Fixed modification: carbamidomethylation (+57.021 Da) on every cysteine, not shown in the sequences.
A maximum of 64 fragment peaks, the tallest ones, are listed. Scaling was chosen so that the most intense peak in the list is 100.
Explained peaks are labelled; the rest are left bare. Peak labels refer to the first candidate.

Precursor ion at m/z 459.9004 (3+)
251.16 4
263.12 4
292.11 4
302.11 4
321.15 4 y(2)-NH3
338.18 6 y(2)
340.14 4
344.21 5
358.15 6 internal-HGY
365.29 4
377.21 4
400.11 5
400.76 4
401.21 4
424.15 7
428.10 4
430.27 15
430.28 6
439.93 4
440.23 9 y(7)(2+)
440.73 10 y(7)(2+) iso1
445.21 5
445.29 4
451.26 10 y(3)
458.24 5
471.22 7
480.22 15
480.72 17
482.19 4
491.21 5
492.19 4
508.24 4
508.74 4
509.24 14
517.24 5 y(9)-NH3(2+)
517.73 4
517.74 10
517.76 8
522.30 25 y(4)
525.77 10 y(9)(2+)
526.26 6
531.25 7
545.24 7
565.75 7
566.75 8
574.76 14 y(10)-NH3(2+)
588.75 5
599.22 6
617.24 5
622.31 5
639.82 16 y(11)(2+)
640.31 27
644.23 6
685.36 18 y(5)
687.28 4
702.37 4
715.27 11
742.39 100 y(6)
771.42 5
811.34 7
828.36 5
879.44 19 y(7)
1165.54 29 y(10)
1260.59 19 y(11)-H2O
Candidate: VLDGNHGYALYR
Certainty: confident
PTMs: none
Chemical formula: C62H92N18O18
Calculated mass: 1376.6837 Da
Intensity explained: 48%
Bonds covered: 9 of 11
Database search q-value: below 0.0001
Species: Caulobacter vibrioides
Specificity: one end was not made by the enzyme
Order not shown by the fragments: G4-N5, Y11-R12

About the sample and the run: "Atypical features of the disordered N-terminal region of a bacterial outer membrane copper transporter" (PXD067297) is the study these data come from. Species sampled: Caulobacter vibrioides NA1000. Recorded for this sample: strain: NA1000; medium: PYE. The sample was digested using trypsin. What were the spectra measured on? timsTOF Pro.